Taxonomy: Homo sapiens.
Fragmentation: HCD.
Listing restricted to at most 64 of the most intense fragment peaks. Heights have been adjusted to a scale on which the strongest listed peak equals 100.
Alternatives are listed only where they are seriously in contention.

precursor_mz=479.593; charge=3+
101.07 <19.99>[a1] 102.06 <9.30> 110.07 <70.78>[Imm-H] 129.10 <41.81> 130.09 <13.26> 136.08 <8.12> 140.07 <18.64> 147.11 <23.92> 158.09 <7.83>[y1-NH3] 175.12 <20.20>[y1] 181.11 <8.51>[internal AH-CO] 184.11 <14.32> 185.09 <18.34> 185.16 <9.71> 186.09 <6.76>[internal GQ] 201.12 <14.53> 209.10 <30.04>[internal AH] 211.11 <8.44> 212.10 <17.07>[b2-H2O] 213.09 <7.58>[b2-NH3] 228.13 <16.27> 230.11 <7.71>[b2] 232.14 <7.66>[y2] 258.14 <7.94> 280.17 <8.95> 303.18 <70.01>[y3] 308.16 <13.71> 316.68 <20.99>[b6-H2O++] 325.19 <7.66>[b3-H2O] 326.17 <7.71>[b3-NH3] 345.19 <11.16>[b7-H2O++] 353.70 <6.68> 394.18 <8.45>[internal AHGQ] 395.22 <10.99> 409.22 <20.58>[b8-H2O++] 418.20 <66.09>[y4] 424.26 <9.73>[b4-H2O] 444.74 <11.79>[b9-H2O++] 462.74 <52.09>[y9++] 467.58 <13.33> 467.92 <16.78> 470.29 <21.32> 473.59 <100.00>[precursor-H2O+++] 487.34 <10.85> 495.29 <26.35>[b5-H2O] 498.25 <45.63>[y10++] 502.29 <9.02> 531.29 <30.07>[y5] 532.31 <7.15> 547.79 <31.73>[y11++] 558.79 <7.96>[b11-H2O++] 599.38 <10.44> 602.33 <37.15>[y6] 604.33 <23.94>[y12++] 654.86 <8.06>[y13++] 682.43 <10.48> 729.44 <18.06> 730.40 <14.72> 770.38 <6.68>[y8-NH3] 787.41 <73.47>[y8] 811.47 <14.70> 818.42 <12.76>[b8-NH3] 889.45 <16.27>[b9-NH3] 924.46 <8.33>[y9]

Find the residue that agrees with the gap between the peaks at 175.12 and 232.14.
The gap is 57.02, which matches glycine (G), residue mass 57.02.

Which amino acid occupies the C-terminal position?
It is arginine (R).

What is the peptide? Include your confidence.
#1 QTLVAHGQALDAGR (high)

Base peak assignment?
The peak at m/z 473.59 is the ion precursor-H2O+++, which here means the whole peptide after loss of water.

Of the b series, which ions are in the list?
b2.

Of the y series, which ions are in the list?
y1, y2, y3, y4, y5, y6, y8, y9, y10, y11, y12 and y13.

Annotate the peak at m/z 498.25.
Assignment for m/z 498.25: y10++, i.e. the last 10 residues (AHGQALDAGR), charge 2+.